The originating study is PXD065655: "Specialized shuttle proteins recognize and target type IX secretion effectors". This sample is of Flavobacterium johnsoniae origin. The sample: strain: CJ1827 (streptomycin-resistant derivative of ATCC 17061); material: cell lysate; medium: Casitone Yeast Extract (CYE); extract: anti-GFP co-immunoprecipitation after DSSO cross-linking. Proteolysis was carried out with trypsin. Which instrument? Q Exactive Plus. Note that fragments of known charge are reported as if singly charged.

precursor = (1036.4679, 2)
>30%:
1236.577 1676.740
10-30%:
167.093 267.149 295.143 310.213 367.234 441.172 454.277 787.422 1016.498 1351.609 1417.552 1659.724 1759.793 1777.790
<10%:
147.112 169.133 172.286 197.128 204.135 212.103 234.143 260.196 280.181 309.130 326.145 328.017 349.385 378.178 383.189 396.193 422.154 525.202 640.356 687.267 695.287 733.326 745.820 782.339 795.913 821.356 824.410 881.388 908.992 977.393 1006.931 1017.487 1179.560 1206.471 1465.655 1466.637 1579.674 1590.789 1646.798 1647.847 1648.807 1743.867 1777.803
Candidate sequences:
- FFTPNNDGYNDFWH(+57.02)IK	0.90
PTMs: carbamidomethylation on H14; Calculated monoisotopic mass: 2070.9224 Da; Precursor mass error: -0.6 ppm; Source protein: PKD domain containing protein (Fjoh_1123, A5FKW5); Protein's organism: Flavobacterium johnsoniae; Observed mass: 2070.921 Da
Peak labels:
147.112  y(1)
212.103  int PN
260.196  y(2)
267.149  a(2)
295.143  b(2)
326.145  int PNN
378.178  b(3)-H2O
396.193  b(3)
441.172  int PNND
454.277  y(3)
640.356  y(4)
733.326  y(11)++
787.422  y(5)
1016.498  y(7)
1179.560  y(8)
1236.577  y(9)
1351.609  y(10)
1465.655  y(11)
1659.724  y(13)-NH3
1676.740  y(13)
1759.793  y(14)-H2O
1777.790  y(14)